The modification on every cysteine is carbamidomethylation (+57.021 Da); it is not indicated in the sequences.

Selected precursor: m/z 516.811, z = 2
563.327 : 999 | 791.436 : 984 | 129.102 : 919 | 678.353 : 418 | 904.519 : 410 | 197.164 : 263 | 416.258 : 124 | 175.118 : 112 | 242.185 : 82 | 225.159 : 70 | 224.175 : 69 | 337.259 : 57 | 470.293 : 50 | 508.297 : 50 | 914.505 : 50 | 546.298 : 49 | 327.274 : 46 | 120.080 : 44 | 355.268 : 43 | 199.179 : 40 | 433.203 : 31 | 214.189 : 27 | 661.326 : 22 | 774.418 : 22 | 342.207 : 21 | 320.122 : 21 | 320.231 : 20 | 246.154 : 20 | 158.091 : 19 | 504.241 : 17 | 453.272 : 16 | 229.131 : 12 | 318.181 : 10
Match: KIIDFGLAR, probability 0.40; else KLIDFGLAR, probability 0.40; else KILDFGLAR, probability 0.15
Assignments, assuming the first: y1 175.118, y2 246.154, y4 416.258, y5 563.327, y6 678.353, y7 791.436, y8 904.519, b2 242.185, b3 355.268, b4 470.293, y1-NH3 158.091, y2-NH3 229.131, y5-NH3 546.298, y6-NH3 661.326, b2-H2O 224.175, b2-NH3 225.159, b3-H2O 337.259, b4-NH3 453.272, a2 214.189, a3 327.274, precursor-NH3 2+ 508.297, internal-FGL 318.181, internal-DFG 320.122, internal-IDFG 433.203, immonium F 120.080

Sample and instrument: This one is from Homo sapiens. The technique used to fragment the peptides was HCD.